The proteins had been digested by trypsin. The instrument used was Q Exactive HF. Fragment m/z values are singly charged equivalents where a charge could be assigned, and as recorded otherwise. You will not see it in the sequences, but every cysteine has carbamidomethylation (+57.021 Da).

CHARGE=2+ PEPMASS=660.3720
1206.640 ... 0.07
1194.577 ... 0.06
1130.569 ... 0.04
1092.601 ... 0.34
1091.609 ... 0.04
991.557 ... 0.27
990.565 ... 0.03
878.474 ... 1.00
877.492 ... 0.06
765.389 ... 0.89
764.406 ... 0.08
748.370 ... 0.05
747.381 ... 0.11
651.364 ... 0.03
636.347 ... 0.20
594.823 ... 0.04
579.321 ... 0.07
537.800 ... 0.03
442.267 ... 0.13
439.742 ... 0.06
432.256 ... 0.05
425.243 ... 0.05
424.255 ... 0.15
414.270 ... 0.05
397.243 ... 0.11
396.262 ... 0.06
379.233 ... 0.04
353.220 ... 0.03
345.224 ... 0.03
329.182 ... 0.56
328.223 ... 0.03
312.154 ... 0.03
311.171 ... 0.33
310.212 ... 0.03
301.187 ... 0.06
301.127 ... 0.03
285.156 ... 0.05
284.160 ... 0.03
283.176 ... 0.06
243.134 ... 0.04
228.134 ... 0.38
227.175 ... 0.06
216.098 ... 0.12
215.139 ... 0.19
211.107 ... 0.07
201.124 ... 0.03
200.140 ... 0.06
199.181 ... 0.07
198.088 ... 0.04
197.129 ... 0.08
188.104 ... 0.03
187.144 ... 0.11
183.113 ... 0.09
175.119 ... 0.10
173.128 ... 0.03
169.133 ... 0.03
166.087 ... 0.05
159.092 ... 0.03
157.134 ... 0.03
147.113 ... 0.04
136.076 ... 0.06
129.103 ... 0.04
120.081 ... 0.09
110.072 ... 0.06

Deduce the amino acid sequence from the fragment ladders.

Precursor m/z 660.3720 at 2+ works out to 1318.729 Da neutral mass.

y series | from C-terminus | start H2O + H+ (19.018):
y1 175.119: +156.101 = R
y3 345.224: +170.105 = maybe A + V, or G + L/I; order not shown
y4 432.256: +87.032 = S
y5 579.321: +147.065 = F
y6 636.347: +57.026 = G
y7 765.389: +129.042 = tentatively E
y8 878.474: +113.085 = L/I
y9 991.557: +113.083 = L/I
y10 1092.601: +101.044 = T
y11 1206.640: +114.039 = N
Mass difference, last y ion to MH+: 113.10 = L/I

Here is the b series, read from the N-terminus and starting from a proton (1.007):
b2 228.134: +227.127 = maybe A + R, or L/I + N, or Q + V; order not shown
b3 329.182: +101.048 = T
b4 442.267: +113.085 = L/I

What the steps support is LNTLL[129.042]GFS[170.105]R; they leave the rest open. I and L are not distinguished.

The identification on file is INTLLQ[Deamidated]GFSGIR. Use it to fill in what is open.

129.042 = Q[Deamidated] (calculated 129.043)
170.105 = GI (calculated 170.106)
Peptide mass: 1318.725 Da (calculated).

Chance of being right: 99%
Ion assignments: 120.081: imm F, 175.119: y1, 187.144: int(TL-CO), 188.104: int(NT-CO), 197.129: int(TL-H2O), 198.088: int(NT-H2O), 199.181: int(LL-CO), 200.140: a2, 211.107: b2-NH3, 215.139: int(TL), 216.098: int(NT), 227.175: int(LL), 228.134: b2, 243.134: int(LQ[Deamidated]), 301.187: a3, 310.212: int(TLL-H2O), 311.171: b3-H2O, 312.154: b3-NH3, 328.223: int(TLL), 329.182: b3, 345.224: y3, 414.270: a4, 424.255: b4-H2O, 425.243: b4-NH3, 432.256: y4, 439.742: y8++, 442.267: b4, 537.800: y10-H2O++, 579.321: y5, 594.823: y11-H2O++, 636.347: y6, 651.364: prec-H2O++, 747.381: y7-H2O, 765.389: y7, 878.474: y8, 991.557: y9, 1092.601: y10, 1206.640: y11